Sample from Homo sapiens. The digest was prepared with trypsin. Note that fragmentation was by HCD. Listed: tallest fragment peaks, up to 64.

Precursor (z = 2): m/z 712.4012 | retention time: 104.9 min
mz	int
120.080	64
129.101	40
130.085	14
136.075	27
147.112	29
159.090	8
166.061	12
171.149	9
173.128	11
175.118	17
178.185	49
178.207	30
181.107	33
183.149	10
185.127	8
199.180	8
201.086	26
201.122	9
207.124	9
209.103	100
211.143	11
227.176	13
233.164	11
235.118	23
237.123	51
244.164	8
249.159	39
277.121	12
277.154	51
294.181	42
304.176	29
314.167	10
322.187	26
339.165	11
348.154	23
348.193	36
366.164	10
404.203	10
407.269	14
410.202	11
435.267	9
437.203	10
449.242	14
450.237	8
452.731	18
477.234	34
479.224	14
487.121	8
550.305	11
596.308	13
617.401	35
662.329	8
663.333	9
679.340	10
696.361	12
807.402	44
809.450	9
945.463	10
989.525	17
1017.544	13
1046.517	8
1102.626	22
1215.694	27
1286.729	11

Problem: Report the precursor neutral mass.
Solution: 1422.788 Da, i.e. (m/z − 1.00728) × 2.

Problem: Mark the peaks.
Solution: F immonium (120.080), y1-18 (129.101), y1-17 (130.085), y1 (147.112), a2 (181.107), internal-PL-28 (183.149), internal-AI (185.127), internal-II-28 (199.180), b2 (209.103), internal-PL (211.143), internal-II (227.176), y2-17 (277.154), y2 (294.181), b3-18 (304.176), b3 (322.187), b7^2 (404.203), y3 (407.269), b4 (435.267), b8^2 (452.731), b5 (550.305), y5 (617.401), b6 (679.340), b7 (807.402), y8 (989.525), b9 (1017.544), y9 (1102.626), y10 (1215.694), y11 (1286.729)

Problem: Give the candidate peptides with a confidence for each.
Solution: HAIIDEQPLIFK
Match confidence: almost certain, 99%
Not ruled out: nothing close